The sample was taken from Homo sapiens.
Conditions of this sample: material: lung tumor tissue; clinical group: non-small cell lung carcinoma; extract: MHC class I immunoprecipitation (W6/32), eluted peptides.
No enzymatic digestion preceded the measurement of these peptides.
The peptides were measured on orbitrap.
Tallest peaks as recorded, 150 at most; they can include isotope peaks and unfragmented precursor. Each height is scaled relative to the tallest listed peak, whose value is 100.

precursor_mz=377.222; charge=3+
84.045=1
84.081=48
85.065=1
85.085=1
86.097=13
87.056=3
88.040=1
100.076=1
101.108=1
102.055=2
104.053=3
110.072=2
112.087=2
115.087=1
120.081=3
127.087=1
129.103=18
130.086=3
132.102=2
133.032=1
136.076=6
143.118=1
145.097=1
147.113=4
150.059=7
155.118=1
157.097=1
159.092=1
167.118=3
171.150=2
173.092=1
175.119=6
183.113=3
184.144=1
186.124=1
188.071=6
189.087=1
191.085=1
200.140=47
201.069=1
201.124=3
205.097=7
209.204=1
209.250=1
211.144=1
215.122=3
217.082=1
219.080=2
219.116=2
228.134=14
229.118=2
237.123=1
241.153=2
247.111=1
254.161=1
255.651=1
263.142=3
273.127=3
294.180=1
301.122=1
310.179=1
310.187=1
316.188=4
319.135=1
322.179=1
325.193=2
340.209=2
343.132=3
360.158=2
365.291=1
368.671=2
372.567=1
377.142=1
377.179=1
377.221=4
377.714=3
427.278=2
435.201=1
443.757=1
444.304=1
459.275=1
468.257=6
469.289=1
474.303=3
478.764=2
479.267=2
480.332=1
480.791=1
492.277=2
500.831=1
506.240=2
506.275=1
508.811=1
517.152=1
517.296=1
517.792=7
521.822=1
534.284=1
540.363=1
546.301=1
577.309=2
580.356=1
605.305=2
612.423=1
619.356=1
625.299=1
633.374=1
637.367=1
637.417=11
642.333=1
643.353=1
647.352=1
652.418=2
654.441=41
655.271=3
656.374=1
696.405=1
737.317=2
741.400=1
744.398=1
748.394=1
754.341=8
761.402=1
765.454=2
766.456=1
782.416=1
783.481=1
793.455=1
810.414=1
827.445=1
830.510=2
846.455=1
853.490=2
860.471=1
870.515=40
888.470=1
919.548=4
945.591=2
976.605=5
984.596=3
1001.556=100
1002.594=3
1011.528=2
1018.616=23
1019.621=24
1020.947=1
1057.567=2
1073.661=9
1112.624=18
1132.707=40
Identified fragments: 175.119 y_1+ +R; 444.304 y_3+ +IR; 654.441 y_5+ +PL; 783.481 y_6+ +E; 870.515 y_7+ +S; 1001.556 y_8+ +M; 427.278 y_3-NH3+; 540.363 y_4-NH3+; 637.417 y_5-NH3+; 853.490 y_7-NH3+; 492.277 y_8-H2O++; 782.416 b_7-NH3+; 101.108 a_1+; 377.221 precursor+++; 480.332 internal PLIR; 84.045 immonium E-H2O; 84.081 immonium K-NH3; 86.097 immonium L/I; 102.055 immonium E; 104.053 immonium M; 112.087 immonium R-NH3; 85.085 immonium K-NH3 13C
Top hit: KMSEPLIRR (99%)
Mods: none
Molecular formula: C48H88N16O13S
Calculated mass: 1128.6437 Da
Intensity explained: 41%
Bond coverage: 6 of 8
From protein: Mesenteric estrogen-dependent adipogenesis protein (MEDAG, Q5VYS4)
Residues: 241-249
Neutral mass: 1128.644 Da